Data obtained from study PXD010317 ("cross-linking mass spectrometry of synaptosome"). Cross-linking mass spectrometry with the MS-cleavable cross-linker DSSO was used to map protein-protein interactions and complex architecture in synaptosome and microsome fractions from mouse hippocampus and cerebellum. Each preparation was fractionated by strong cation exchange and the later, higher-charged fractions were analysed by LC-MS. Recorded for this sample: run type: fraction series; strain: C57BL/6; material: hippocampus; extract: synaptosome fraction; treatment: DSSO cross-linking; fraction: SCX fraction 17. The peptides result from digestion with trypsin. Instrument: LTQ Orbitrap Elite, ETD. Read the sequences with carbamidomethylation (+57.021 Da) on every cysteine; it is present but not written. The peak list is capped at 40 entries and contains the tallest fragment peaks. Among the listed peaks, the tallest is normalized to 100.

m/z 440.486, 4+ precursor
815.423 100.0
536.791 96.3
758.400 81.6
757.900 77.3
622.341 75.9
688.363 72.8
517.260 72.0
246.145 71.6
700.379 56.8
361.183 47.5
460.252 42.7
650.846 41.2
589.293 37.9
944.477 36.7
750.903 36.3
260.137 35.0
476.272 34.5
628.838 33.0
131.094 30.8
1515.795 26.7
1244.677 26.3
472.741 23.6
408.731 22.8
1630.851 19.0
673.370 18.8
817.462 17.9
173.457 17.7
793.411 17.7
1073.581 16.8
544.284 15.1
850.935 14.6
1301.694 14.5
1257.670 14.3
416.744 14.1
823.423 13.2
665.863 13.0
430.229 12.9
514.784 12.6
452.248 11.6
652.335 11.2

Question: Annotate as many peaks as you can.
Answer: y4 = 476.27, z1 +K = 131.09, z2 +E = 260.14, z3 +T = 361.18, z4 +V = 460.25, z5 +E = 589.29, z6 +V = 688.36, z7²⁺ +K = 408.73, z8²⁺ +S = 452.25, z11²⁺ +RSP = 622.34, z12²⁺ +S = 665.86, z14²⁺ +SP = 757.90, c2 +LD = 246.15, c4 +SP = 430.23, c5 +S = 517.26, c9 = 944.48, c9²⁺ = 472.74, c10²⁺ +K = 536.79, c12²⁺ +VE = 650.85, c13²⁺ +V = 700.38, c14²⁺ +T = 750.90, c15²⁺ +E = 815.42, z7+H = 817.46, z11+H = 1244.68, z14+H = 1515.80, z14²⁺ isotope = 758.40

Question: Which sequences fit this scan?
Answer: LDSPSRSPSKVEVTEK (0.99)

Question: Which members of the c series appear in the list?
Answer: c2, c4, c5, c9, c10, c12, c13, c14 and c15.